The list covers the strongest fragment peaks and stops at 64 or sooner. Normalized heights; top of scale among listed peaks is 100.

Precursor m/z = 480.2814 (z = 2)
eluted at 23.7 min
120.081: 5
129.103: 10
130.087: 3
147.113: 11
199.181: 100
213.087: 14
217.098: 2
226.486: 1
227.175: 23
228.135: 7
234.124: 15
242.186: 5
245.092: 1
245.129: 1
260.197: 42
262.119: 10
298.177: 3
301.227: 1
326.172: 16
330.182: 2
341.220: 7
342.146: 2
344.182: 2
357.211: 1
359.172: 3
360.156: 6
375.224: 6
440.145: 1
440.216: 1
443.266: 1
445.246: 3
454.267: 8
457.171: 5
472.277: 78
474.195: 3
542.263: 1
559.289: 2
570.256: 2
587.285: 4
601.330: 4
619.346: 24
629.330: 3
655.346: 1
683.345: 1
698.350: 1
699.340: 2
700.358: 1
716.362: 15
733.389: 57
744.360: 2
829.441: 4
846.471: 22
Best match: LLNFPDLK
Estimated confidence: 99%
Other candidates: nothing close
Elemental formula: C46H74N10O12 | Explained intensity: 92%
Identified fragments: 147.113 = y1, 260.197 = y2, 375.224 = y3, 472.277 = y4, 619.346 = y5, 733.389 = y6, 846.471 = y7, 227.175 = b2, 341.220 = b3, 129.103 = y1-H2O, 130.087 = y1-NH3, 242.186 = y2-H2O, 357.211 = y3-H2O, 454.267 = y4-H2O, 601.330 = y5-H2O, 716.362 = y6-NH3, 829.441 = y7-NH3, 683.345 = b6-NH3, 199.181 = a2, 213.087 = int PD, 228.135 = int LN, 234.124 = int NF-CO, 245.129 = int FP, 262.119 = int NF, 326.172 = int PDL, 359.172 = int NFP, 360.156 = int FPD, 474.195 = int NFPD, 120.081 = imm F

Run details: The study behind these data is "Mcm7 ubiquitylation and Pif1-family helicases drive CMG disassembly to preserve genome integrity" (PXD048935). Sample: Saccharomyces cerevisiae. The study asks which proteins partner with the F-box protein Dia2 of the SCF-Dia2 ubiquitin ligase in budding yeast, and which partners depend on the Dia2 TPR domain. Protein A-tagged Dia2 or Dia2∆TPR was immunoprecipitated from S-phase cell extracts. Controls were TAP tag alone and TAP-tagged Sld5 of the CMG helicase. The sample: strain: W303 background; material: cell extract immunoprecipitate; time: mid S-phase; extract: IgG immunoprecipitation, gel lane cut into 40 slices. Proteins were cut into peptides with trypsin. These spectra were measured on Orbitrap Exploris 480.